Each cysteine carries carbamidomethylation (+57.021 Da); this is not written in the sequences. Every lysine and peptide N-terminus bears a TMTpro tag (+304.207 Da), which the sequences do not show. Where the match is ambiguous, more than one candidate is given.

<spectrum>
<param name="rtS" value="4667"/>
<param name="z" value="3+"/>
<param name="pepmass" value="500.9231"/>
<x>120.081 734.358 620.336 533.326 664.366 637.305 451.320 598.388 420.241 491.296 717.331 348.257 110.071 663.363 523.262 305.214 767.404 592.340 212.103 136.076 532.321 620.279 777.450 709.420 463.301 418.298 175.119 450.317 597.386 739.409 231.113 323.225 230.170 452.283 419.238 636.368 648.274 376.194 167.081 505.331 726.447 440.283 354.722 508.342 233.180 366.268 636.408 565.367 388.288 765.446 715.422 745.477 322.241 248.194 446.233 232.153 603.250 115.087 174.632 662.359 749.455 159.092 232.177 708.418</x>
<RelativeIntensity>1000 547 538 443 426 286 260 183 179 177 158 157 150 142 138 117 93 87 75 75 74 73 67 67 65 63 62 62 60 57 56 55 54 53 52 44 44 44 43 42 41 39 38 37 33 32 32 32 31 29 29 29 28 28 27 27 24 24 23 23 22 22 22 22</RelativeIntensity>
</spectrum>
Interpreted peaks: y1 +R (175.119); y3 +NS (376.194); y4 +F (523.262); y5 +N (637.305); y6 +P (734.358); b1 +W (491.296); b2 +E (620.336); b3 +F (767.404); y5-17 (620.279); y6-17 (717.331); a1 (463.301); a2 (592.340); a3 (739.409); int PN (212.103); immonium F (120.081); immonium W (159.092); cleaved tag (305.214)
Rank 1: WEFPNFNSR
Confidence: firm, 99%
Alternatives: none found
Elemental formula: C64[13C]7H98N16[15N]2O18
Share of listed intensity explained: 50%
Backbone bonds with an ion: 7 of 8
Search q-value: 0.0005
Protein: FAST kinase domain-containing protein 4 (Tbrg4, Q5M9G9)
Protein's organism: Rattus norvegicus
Neutral mass: 1499.747 Da
Order not fixed by the main ion series: N7-S8

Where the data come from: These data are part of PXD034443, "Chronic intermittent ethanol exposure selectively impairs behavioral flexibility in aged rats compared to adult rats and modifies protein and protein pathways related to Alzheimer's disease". The sample material stems from Rattus norvegicus. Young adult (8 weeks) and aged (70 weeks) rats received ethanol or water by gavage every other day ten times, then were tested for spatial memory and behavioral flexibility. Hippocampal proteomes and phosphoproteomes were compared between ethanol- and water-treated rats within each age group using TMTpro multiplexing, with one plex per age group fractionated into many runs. The sample: material: hippocampus; time: aged (70 weeks old at start); tmt mix: ethanol gavage and water gavage rats; fraction: 12. Enzyme used for proteolysis: trypsin. Instrument of acquisition: Q Exactive HF.